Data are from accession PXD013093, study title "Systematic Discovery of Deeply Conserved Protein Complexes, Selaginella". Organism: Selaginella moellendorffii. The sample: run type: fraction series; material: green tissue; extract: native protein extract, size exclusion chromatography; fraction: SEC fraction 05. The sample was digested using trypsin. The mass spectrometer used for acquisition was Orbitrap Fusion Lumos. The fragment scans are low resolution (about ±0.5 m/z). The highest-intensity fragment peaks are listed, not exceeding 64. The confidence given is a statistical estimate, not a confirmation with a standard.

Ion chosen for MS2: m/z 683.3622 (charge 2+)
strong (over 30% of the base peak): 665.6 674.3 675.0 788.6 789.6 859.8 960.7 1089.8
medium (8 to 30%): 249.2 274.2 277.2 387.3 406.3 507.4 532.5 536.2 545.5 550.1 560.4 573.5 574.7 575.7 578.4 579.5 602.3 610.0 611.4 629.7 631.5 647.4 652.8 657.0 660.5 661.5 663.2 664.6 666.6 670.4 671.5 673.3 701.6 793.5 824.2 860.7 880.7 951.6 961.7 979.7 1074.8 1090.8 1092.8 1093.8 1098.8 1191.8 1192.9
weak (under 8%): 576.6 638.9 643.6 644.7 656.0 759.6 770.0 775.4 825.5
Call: YLETASQWLVR (confidence 99%)
Mods: none
Molecular formula: C63H96N16O18
Bonds covered: 10 of 10
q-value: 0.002
Order not fixed by the main ion series: none
Ion assignments: 249.2 (a2) | 274.2 (y2) | 277.2 (b2) | 387.3 (y3) | 406.3 (b3) | 507.4 (b4) | 545.5 (y9++) | 560.4 (b5-H2O) | 573.5 (y4) | 574.7 (y4 isotope) | 578.4 (b5) | 579.5 (b5 isotope) | 602.3 (y10++) | 647.4 (b6-H2O) | 665.6 (b6) | 666.6 (b6 isotope) | 674.3 (precursor-H2O++) | 701.6 (y5) | 775.4 (b7-H2O) | 788.6 (y6) | 789.6 (y6 isotope) | 793.5 (b7) | 859.8 (y7) | 860.7 (y7 isotope) | 951.6 (a8) | 960.7 (y8) | 961.7 (y8 isotope) | 979.7 (b8) | 1074.8 (b9-H2O) | 1089.8 (y9) | 1090.8 (y9 isotope) | 1092.8 (b9) | 1093.8 (b9 isotope) | 1191.8 (b10) | 1192.9 (b10 isotope)